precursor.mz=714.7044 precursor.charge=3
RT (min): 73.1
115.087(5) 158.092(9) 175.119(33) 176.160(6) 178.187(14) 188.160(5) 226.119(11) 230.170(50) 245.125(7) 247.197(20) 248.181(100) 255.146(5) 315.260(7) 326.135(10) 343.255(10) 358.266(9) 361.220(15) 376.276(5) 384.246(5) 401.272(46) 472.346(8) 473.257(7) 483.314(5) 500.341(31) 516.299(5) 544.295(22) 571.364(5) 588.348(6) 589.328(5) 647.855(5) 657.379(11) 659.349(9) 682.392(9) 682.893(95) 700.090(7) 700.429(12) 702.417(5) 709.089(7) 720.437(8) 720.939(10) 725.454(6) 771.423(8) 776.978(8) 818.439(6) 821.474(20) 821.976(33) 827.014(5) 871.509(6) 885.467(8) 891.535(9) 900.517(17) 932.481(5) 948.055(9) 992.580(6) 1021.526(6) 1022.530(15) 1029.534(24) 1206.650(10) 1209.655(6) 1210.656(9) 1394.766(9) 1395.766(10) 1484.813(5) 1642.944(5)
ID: (+229.16)-ENALNNLDPNTELNVSR
Confidence: 99%
Chemical formula: C86[13C]4H149N26[15N]O33
Precursor mass error: -0.1 ppm
Matched intensity: 24%
Backbone bonds with an ion: 11 of 16
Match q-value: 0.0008
Protein: Dystrobrevin alpha (DTNA, Q9Y4J8)
Protein positions: 64-80
Taxon: Homo sapiens
Peaks accounted for:
115.087(5)[none] 158.092(9)[y1-17] 175.119(33)[y1] 176.160(6)[none] 178.187(14)[none] 188.160(5)[none] 226.119(11)[none] 230.170(50)[whole tag] 245.125(7)[y2-17] 247.197(20)[none] 248.181(100)[none] 255.146(5)[none] 315.260(7)[none] 326.135(10)[none] 343.255(10)[none] 358.266(9)[none] 361.220(15)[y3] 376.276(5)[none] 384.246(5)[none] 401.272(46)[none] 472.346(8)[none] 473.257(7)[b2] 483.314(5)[none] 500.341(31)[none] 516.299(5)[a3] 544.295(22)[b3] 571.364(5)[none] 588.348(6)[y5] 589.328(5)[none] 647.855(5)[none] 657.379(11)[b4] 659.349(9)[none] 682.392(9)[none] 682.893(95)[none] 700.090(7)[none] 700.429(12)[none] 702.417(5)[none] 709.089(7)[none] 720.437(8)[none] 720.939(10)[none] 725.454(6)[none] 771.423(8)[b5] 776.978(8)[none] 818.439(6)[y7] 821.474(20)[none] 821.976(33)[none] 827.014(5)[none] 871.509(6)[none] 885.467(8)[b6] 891.535(9)[none] 900.517(17)[none] 932.481(5)[y8] 948.055(9)[none] 992.580(6)[none] 1021.526(6)[none] 1022.530(15)[none] 1029.534(24)[y9] 1206.650(10)[none] 1209.655(6)[none] 1210.656(9)[none] 1394.766(9)[none] 1395.766(10)[none] 1484.813(5)[none] 1642.944(5)[none]

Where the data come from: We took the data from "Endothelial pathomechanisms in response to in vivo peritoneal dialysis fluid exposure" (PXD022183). organism=Homo sapiens. Proteins were digested with trypsin. Instrument and fragmentation method: Q Exactive, HCD.